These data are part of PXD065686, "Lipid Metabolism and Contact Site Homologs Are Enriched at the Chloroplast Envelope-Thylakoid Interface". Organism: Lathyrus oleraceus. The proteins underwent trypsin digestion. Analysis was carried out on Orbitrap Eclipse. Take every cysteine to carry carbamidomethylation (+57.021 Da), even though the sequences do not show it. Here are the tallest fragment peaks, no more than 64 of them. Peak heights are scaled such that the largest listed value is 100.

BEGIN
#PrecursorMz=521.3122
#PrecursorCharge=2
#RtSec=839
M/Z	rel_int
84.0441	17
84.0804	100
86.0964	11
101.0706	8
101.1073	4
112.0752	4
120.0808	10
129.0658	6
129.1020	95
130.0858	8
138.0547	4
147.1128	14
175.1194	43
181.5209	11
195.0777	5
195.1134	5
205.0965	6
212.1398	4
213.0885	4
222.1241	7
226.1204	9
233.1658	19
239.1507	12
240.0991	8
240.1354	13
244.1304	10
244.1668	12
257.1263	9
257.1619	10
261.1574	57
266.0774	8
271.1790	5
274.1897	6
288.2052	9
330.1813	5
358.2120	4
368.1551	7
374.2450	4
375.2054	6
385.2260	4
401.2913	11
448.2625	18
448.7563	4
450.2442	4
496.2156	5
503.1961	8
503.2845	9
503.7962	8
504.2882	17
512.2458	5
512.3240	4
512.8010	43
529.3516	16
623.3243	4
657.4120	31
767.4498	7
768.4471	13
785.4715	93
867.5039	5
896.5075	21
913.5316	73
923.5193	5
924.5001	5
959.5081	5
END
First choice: KQQQQLLR
Est. probability: 99%
PTMs: none
Elemental formula: C44H80N16O13
Calculated monoisotopic mass: 1040.6091 Da
Mass error: +0.7 ppm
Cleavages seen: 7 of 7
Stretches of unproven order: none
Fragment assignments:
y1	175.12
y2	288.21
y3	401.29
y4	529.35
y5	657.41
y6	785.47
y7	913.53
b2	257.16
b3	385.23
b7	867.50
y2-NH3	271.18
y4-NH3	512.32
y6-NH3	768.45
y7-NH3	896.51
y7-NH3++	448.76
b2-H2O	239.15
b2-NH3	240.14
b5-H2O	623.32
a1	101.11
parent-NH3++	512.80
internal QQ	257.13
immonium Q-NH3	84.04
immonium K-NH3	84.08
immonium L/I	86.10
immonium Q	101.07